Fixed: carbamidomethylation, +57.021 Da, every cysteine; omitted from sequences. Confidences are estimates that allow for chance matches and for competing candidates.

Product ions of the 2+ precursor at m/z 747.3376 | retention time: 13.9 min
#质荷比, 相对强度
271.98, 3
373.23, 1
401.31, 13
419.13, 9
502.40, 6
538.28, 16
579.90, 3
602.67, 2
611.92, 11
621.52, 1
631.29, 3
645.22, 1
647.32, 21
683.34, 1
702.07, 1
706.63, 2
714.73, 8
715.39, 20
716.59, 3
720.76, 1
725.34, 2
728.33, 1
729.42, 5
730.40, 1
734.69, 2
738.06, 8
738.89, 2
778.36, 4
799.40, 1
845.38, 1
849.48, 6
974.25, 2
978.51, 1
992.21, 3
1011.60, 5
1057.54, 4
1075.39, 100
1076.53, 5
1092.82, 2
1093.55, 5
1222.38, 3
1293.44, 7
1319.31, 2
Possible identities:
1) TVAM(+15.99)PEAM(+15.99)ETPER: very high
Formula: C60H100N16O24S2
Monoisotopic mass: 1492.6538 Da
Intensity explained: 77%
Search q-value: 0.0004
Precursor neutral mass: 1492.661 Da
Order taken from the database: T1-V2, P5-E6, P11-R13
Peak labels:
y4: 502.40
y5: 631.29
y6: 778.36
y7: 849.48
y9: 1075.39
y9++: 538.28
y10: 1222.38
y10++: 611.92
y11: 1293.44
y11++: 647.32
b3: 271.98
b4: 419.13
b9: 992.21
b10: 1093.55
y9-H2O: 1057.54
b8-H2O: 845.38
b9-H2O: 974.25
y3 or b4-H2O: 401.31
p-H2O++: 738.06
y9 13C: 1076.53

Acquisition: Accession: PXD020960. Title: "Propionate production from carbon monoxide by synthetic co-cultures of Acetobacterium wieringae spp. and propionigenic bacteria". Species in the dataset: Acetobacterium wieringae and Anaerotignum neopropionicum DSM 3847. Sample conditions: strain: Acetobacterium wieringae strain JM + Anaerotignum neopropionicum DSM 3847; material: cell pellet; treatment: carbon monoxide with 20 mM acetate; medium: basal medium with 1 mM formate, 0.1 g/L yeast extract, 20 mM acetate, CO/N2/CO2 (50:30:20) headspace; time: day 15; extract: SDS lysate, in-gel trypsin digest; fraction: gel slice 1. Enzyme: trypsin. Which instrument and fragmentation? LTQ Orbitrap and CID. Fragment masses are of low resolution, good to about 0.5 m/z.